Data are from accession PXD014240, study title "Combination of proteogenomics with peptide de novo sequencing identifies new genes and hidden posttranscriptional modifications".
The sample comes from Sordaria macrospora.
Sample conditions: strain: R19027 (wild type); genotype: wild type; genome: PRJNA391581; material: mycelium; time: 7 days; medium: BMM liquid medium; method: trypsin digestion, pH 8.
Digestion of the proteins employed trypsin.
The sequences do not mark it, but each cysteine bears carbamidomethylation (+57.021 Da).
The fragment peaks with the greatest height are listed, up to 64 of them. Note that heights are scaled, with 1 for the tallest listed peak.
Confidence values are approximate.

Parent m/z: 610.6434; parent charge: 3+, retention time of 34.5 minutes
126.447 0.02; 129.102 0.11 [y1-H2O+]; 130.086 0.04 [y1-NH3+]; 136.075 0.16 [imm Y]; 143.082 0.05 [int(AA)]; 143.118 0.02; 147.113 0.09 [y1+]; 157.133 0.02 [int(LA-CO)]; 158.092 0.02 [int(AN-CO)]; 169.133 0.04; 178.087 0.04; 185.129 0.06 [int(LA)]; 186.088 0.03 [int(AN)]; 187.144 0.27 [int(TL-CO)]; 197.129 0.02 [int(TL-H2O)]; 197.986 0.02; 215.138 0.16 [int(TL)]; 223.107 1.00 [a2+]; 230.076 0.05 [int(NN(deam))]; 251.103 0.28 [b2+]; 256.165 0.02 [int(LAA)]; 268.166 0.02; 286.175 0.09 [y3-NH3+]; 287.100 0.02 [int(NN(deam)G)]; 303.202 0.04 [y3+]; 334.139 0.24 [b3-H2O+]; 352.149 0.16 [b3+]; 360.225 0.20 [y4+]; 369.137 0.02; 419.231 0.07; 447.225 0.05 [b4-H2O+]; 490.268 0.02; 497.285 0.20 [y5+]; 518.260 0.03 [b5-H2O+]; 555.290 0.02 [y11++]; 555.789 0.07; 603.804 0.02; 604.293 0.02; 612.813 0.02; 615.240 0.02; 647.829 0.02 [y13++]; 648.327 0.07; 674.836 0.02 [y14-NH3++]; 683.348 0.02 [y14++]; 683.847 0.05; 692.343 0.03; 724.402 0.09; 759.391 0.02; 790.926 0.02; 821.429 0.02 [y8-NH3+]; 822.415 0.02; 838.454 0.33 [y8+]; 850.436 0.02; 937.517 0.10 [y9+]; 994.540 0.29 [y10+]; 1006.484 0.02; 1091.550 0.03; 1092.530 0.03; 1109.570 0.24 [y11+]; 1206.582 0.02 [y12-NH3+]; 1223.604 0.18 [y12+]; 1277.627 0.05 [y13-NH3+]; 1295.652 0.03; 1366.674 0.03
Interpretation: SYTLAANN(deam)GVNNLHGGVK
Confidence: confident
Other possibilities: n/a
Molecular formula: C78H124N24O27 | Theoretical neutral mass: 1828.9068 Da | Precursor mass error: +0.9 ppm | Share of listed intensity explained: 84% | From protein: Aldose 1-epimerase (SMACR_06055, A0A8S8ZMC0) | Residues the ladder does not order: S1-Y2, N11-L13, G16-V17